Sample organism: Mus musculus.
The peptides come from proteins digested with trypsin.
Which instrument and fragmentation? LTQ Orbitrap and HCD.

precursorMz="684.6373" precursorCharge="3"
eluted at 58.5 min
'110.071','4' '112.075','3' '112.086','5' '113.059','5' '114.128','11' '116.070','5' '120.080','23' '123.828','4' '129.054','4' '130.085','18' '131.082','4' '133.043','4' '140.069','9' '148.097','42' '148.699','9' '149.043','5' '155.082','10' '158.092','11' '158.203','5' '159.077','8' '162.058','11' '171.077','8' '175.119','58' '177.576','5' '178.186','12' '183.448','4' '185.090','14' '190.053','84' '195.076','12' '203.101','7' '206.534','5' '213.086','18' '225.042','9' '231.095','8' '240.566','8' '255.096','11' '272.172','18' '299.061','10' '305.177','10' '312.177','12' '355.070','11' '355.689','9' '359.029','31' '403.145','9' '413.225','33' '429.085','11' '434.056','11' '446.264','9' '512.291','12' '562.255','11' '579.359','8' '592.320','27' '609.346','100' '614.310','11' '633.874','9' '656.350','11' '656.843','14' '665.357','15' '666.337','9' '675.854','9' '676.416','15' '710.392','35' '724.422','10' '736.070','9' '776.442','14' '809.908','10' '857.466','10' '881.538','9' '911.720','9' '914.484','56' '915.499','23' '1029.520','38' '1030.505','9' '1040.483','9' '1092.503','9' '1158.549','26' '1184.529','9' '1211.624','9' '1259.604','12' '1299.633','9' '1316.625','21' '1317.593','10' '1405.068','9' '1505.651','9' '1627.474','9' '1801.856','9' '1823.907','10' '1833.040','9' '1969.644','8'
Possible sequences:
#1 [Acetyl]-M[Oxidation]ETQSTGTEDGFTPVTHR: 0.99
Modified residues: acetylation on the N-terminus and oxidation on M1
Molecular formula: C84H130N24O34S
Calculated monoisotopic mass: 2050.8902 Da
Error: -0.1 ppm
Bond coverage: 13 of 17
Annotation: 609.346 = y5 | 190.053 = b1 | 175.119 = y1 | 914.484 = y8 | 1029.520 = y9 | 710.392 = y6 | 413.225 = y3 | 592.320 = y5-NH3 | 1158.549 = y10 | 120.080 = Imm-F | 1316.625 = y12 | 213.086 = internal-ET-H2O | 512.291 = y4 | 1259.604 = y11 | 312.177 = y2 | 162.058 = a1 | 158.092 = y1-NH3 | 255.096 = b2-CH4SO | 857.466 = y7 | 305.177 = y5^2 | 403.145 = internal-GTED | 231.095 = internal-ET | 159.077 = internal-TG | 203.101 = internal-ET-CO | 112.086 = Imm-R-NH3 | 110.071 = Imm-H | 131.082 = internal-TG-CO